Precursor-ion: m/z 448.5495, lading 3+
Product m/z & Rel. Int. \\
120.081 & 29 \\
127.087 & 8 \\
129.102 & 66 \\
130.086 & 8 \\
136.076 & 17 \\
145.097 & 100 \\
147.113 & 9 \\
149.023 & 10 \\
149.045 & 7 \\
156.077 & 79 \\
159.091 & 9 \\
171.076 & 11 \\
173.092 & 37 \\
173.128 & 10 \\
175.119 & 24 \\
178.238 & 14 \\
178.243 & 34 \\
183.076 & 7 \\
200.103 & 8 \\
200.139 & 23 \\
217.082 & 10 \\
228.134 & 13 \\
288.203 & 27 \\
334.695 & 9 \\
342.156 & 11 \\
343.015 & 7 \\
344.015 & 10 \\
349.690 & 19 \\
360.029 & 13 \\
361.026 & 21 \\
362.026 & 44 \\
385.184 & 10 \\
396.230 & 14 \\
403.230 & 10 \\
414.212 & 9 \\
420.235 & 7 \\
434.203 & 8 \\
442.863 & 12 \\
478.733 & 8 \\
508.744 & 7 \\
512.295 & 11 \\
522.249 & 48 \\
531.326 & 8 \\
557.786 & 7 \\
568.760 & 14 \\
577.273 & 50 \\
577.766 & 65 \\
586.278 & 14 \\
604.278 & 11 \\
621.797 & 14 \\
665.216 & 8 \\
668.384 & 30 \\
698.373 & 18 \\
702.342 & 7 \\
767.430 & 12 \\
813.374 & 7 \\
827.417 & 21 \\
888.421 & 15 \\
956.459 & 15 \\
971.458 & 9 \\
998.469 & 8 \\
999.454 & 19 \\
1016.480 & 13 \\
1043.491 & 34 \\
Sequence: TAQSEETRVWH, almost certain, 99%
Elemental formula: C57H86N18O20
Source protein: Calcium/calmodulin-dependent protein kinase type II subunit alpha (CAMK2A, Q9UQM7)
Protein's organism: Homo sapiens
Measured neutral mass: 1342.627 Da
Cleavage: one end was not made by the enzyme
Annotated peaks:
145.097 → a2
156.077 → y1
159.091 → imm W
173.092 → b2
200.103 → int(AQ)
217.082 → int(SE)
342.156 → y2
349.690 → y5^2
414.212 → y6^2
478.733 → y7^2
522.249 → y8^2
577.273 → y9-H2O^2
577.766 → y9-NH3^2
586.278 → y9^2
621.797 → y10^2
698.373 → y5
827.417 → y6
956.459 → y7
1043.491 → y8

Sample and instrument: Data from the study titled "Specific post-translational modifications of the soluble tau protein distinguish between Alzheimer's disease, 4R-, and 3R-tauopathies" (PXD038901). Sampled organism(s): Homo sapiens. The sample was digested using trypsin. Fragmentation was carried out by HCD, with Orbitrap Fusion Lumos as the instrument.